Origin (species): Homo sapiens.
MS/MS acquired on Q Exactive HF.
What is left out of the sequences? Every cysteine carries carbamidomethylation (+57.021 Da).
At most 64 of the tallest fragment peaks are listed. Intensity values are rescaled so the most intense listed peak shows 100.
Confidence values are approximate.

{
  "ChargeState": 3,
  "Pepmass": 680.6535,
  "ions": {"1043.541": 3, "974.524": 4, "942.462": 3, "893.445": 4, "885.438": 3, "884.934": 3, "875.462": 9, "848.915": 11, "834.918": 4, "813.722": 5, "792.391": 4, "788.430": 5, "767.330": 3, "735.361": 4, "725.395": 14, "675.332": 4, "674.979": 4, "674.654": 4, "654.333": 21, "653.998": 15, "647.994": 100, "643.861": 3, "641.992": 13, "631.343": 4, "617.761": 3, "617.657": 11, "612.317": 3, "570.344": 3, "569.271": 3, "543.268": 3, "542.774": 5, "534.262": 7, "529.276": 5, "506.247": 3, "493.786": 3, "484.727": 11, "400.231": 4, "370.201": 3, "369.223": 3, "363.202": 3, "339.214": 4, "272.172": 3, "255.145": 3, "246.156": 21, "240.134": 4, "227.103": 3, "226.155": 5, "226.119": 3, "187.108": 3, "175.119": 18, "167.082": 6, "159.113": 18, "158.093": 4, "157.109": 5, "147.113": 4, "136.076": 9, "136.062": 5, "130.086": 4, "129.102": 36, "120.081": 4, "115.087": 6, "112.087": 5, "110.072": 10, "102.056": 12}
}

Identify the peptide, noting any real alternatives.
{"RQNPSRCS(ph)VSLSNVEAR": "strong, 90%", "RQNPS(ph)RCSVSLSNVEAR": "very weak, 10%"}
The doubt is over which residue is modified.

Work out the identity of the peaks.
| m/z | ion |
|---|---|
| 175.119 | y1 |
| 246.156 | y2 |
| 675.332 | y6 |
| 788.430 | y7 |
| 875.462 | y8 |
| 974.524 | y9 |
| 370.201 | b6 2+ |
| 157.109 | y1-H2O |
| 158.093 | y1-NH3 |
| 1043.541 | y10-H3PO4 |
| 893.445 | y16-H3PO4 2+ |
| 484.727 | b8-H3PO4 2+ |
| 534.262 | b9-H3PO4 2+ |
| 617.761 | b10-H2O 2+ |
| 848.915 | b15-H3PO4 2+ |
| 647.994 | p-H3PO4 3+ |
| 674.654 | p-H2O 3+ |
| 674.979 | p-NH3 3+ |
| 159.113 | int(VS-CO) |
| 187.108 | int(VS) |
| 102.056 | imm E |
| 112.087 | imm R-NH3 |